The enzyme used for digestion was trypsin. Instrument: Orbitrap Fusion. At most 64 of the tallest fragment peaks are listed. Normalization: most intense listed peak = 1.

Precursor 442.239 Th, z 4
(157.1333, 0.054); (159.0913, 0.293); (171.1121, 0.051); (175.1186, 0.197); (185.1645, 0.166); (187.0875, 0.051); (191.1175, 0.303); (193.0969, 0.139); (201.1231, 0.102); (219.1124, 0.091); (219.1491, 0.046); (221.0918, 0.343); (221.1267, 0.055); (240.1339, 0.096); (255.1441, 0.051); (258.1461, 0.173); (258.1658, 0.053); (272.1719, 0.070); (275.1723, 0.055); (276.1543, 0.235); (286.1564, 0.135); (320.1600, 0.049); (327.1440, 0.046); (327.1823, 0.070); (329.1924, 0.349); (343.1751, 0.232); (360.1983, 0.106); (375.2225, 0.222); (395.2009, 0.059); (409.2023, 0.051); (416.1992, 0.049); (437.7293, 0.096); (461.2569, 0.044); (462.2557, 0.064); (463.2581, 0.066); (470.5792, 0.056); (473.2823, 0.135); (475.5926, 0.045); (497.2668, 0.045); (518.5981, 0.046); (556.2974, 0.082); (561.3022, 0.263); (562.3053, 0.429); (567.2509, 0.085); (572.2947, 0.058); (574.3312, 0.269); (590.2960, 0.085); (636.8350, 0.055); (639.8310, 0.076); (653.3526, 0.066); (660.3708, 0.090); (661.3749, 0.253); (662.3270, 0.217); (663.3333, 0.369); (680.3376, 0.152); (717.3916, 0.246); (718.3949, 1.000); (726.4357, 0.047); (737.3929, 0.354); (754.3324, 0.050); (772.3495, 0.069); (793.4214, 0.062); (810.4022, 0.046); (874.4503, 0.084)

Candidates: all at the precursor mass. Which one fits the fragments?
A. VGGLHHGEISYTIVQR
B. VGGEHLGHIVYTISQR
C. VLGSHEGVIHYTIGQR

C fits best.

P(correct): 0.99
Labelled peaks: 737.3929: y6 | 574.3312: y5 | 343.1751: y3-NH3 | 662.3270: b7-H2O | 175.1186: y1 | 258.1461: int. LGS | 185.1645: a2 | 680.3376: b7 | 473.2823: y4 | 360.1983: y3 | 437.7293: y7++ | 240.1339: int. LGS-H2O | 874.4503: y7 | 556.2974: y15+++ | 395.2009: int. LGSH | 470.5792: y12+++ | 636.8350: y11++ | 518.5981: y14+++